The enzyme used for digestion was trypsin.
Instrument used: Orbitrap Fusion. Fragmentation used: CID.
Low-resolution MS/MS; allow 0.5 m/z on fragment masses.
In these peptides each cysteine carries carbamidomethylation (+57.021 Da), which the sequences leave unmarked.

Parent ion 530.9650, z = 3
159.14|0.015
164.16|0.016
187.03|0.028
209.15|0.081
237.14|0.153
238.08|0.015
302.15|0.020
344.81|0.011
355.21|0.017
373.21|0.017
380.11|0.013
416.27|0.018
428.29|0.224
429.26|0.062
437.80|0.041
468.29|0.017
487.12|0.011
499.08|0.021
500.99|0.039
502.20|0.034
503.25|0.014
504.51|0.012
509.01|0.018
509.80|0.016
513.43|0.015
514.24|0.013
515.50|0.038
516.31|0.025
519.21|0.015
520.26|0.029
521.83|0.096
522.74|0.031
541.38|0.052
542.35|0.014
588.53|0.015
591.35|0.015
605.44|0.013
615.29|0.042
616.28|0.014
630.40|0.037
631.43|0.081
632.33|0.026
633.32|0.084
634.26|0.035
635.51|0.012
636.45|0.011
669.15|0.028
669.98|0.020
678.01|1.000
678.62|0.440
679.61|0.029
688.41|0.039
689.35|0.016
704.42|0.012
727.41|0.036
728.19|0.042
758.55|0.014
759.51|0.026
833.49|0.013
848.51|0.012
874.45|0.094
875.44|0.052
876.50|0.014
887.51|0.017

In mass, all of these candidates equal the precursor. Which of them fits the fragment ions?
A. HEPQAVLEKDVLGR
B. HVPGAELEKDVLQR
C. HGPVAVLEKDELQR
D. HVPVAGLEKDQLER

The answer is B.

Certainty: 0.98
Peak identities:
515.50: y4
630.40: y5
500.99: y8^2
678.01: y12^2
727.41: y13^2
237.14: b2
209.15: a2